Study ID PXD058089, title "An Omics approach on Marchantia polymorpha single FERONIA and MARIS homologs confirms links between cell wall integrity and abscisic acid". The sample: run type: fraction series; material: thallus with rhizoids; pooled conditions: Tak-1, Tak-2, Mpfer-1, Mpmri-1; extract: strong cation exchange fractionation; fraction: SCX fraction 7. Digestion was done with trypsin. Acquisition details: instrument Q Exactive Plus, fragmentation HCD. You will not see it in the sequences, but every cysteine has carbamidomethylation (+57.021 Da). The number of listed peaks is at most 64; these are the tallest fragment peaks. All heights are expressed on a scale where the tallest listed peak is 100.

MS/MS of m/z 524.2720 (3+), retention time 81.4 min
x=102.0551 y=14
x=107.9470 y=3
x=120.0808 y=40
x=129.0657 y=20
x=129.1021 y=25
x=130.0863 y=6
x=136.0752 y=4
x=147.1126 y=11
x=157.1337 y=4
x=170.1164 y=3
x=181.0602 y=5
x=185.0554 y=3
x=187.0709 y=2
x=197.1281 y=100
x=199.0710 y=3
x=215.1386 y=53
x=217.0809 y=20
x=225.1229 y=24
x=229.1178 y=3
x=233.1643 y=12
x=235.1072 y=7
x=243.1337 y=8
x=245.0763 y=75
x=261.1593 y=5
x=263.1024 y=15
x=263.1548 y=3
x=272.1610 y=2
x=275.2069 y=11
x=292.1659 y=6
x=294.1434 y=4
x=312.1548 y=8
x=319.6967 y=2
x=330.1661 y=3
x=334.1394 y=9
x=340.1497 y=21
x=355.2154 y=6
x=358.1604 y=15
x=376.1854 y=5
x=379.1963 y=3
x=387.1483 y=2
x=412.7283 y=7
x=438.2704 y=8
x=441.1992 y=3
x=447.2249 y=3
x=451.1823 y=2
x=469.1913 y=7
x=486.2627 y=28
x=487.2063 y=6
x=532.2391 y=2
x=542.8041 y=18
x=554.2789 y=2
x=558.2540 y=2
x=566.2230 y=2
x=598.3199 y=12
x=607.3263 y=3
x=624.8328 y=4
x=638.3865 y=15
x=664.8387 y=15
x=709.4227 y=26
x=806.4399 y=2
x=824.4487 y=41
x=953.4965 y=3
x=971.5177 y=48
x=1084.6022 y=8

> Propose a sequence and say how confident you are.
EIDEIFDAISYKK
Conf.: near certain, 99%

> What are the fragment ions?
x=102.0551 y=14 [a1]
x=107.9470 y=3 [?]
x=120.0808 y=40 [F immonium]
x=129.0657 y=20 [?]
x=129.1021 y=25 [y1-H2O]
x=130.0863 y=6 [y1-NH3]
x=136.0752 y=4 [Y immonium]
x=147.1126 y=11 [y1]
x=157.1337 y=4 [?]
x=170.1164 y=3 [?]
x=181.0602 y=5 [?]
x=185.0554 y=3 [?]
x=187.0709 y=2 [internal DA]
x=197.1281 y=100 [?]
x=199.0710 y=3 [?]
x=215.1386 y=53 [a2]
x=217.0809 y=20 [internal DE-CO]
x=225.1229 y=24 [b2-H2O]
x=229.1178 y=3 [internal ID]
x=233.1643 y=12 [internal IF-CO]
x=235.1072 y=7 [internal FD-CO]
x=243.1337 y=8 [b2]
x=245.0763 y=75 [internal DE]
x=261.1593 y=5 [internal IF]
x=263.1024 y=15 [internal FD]
x=263.1548 y=3 [y4++]
x=272.1610 y=2 [internal AIS]
x=275.2069 y=11 [y2]
x=292.1659 y=6 [internal YK]
x=294.1434 y=4 [?]
x=312.1548 y=8 [?]
x=319.6967 y=2 [y5++]
x=330.1661 y=3 [a3]
x=334.1394 y=9 [internal FDA]
x=340.1497 y=21 [b3-H2O]
x=355.2154 y=6 [y6++]
x=358.1604 y=15 [b3]
x=376.1854 y=5 [internal IFD]
x=379.1963 y=3 [internal SYK]
x=387.1483 y=2 [?]
x=412.7283 y=7 [y7++]
x=438.2704 y=8 [y3]
x=441.1992 y=3 [?]
x=447.2249 y=3 [internal IFDA]
x=451.1823 y=2 [?]
x=469.1913 y=7 [b4-H2O]
x=486.2627 y=28 [y8++]
x=487.2063 y=6 [b4]
x=532.2391 y=2 [?]
x=542.8041 y=18 [y9++]
x=554.2789 y=2 [?]
x=558.2540 y=2 [?]
x=566.2230 y=2 [?]
x=598.3199 y=12 [y10-H2O++]
x=607.3263 y=3 [y10++]
x=624.8328 y=4 [?]
x=638.3865 y=15 [y5]
x=664.8387 y=15 [y11++]
x=709.4227 y=26 [y6]
x=806.4399 y=2 [y7-H2O]
x=824.4487 y=41 [y7]
x=953.4965 y=3 [?]
x=971.5177 y=48 [y8]
x=1084.6022 y=8 [y9]

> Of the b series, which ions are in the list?
b2, b3 and b4.